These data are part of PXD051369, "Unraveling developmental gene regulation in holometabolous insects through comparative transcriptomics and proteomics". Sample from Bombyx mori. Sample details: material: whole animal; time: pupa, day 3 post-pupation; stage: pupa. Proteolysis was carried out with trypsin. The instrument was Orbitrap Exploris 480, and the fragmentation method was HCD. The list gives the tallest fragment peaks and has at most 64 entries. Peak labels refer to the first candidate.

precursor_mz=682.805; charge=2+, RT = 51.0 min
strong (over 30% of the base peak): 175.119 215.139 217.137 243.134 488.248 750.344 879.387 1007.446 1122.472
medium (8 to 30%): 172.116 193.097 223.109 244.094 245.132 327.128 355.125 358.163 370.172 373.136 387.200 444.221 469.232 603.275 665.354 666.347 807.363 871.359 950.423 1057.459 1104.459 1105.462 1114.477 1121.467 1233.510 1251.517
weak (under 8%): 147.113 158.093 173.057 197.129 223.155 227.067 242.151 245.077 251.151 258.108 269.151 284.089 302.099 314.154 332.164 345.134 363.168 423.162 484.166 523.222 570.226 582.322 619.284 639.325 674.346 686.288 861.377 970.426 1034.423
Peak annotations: 175.12 = y1, 387.20 = y3, 488.25 = y4, 603.28 = y5, 750.34 = y6, 879.39 = y7, 950.42 = y8, 1007.45 = y9, 1122.47 = y10, 1251.52 = y11, 243.13 = b2, 358.16 = b3, 158.09 = y1-NH3, 370.17 = y3-NH3, 861.38 = y7-H2O, 1104.46 = y10-H2O, 1233.51 = y11-H2O, 1057.46 = b10-H2O, 215.14 = a2, 173.06 = internal-DG, 227.07 = internal-ED-H2O, 244.09 = internal-DGA, 245.08 = internal-ED, 258.11 = internal-GAE, 284.09 = internal-EDG-H2O, 302.10 = internal-EDG, 373.14 = internal-EDGA, 1105.46 = y10-H2O isotope
Shortlist:
#1 IEDGAEFDTPDR | 0.99
Backbone bonds with an ion: 10 of 11
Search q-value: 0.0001
Protein: Farnesoic acid O-methyl transferase domain-containing protein (A0A8R2ALF6)
Neutral mass: 1363.595 Da
Likely interfering peptide: MLSYGQYNM[Oxidation]DK (2+), giving 147.11 = y1, 245.13 = b2, 332.16 = b3, 523.22 = y4, 686.29 = y5, 871.36 = y7, 1034.42 = y8, 1121.47 = y9